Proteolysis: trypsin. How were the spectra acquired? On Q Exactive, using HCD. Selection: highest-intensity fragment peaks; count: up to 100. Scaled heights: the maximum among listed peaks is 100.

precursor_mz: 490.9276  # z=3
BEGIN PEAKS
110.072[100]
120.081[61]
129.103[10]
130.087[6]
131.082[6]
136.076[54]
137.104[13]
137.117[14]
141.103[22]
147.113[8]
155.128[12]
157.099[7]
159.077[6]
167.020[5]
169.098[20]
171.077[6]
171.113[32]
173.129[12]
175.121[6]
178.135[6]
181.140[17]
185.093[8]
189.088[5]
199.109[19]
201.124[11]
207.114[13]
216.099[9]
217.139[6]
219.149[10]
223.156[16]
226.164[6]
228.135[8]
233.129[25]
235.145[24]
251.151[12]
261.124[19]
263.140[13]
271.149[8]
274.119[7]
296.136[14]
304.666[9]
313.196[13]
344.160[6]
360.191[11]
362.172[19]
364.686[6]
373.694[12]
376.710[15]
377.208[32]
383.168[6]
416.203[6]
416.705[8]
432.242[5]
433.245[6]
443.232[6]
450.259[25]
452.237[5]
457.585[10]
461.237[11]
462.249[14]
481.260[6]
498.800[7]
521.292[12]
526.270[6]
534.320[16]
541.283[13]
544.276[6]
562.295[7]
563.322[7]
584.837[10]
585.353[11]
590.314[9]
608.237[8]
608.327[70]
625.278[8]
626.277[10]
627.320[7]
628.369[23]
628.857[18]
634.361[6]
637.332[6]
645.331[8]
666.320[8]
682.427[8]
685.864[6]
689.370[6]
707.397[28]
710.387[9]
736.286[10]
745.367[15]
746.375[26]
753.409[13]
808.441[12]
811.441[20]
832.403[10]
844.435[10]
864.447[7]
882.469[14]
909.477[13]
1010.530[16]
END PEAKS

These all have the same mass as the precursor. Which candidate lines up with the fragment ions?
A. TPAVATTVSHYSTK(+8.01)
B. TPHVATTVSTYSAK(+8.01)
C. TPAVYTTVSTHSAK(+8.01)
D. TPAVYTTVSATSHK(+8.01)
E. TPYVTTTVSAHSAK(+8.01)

The answer is E.

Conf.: 99%
Peak assignments: 110.072 (H immonium), 136.076 (Y immonium), 137.117 (y1-H2O), 155.128 (y1), 157.099 (y3++), 171.113 (a2), 199.109 (b2), 226.164 (y2), 296.136 (internal SAH), 304.666 (y6++), 313.196 (y3), 344.160 (b3-H2O), 360.191 (internal PYV), 362.172 (b3), 383.168 (internal SAHS), 432.242 (y4-H2O), 433.245 (a4), 443.232 (b4-H2O), 450.259 (y4), 461.237 (b4), 521.292 (y5), 544.276 (b5-H2O), 562.295 (b5), 590.314 (y6-H2O), 608.327 (y6), 645.331 (b6-H2O), 689.370 (y7-H2O), 707.397 (y7), 746.375 (b7-H2O), 808.441 (y8), 909.477 (y9), 1010.530 (y10)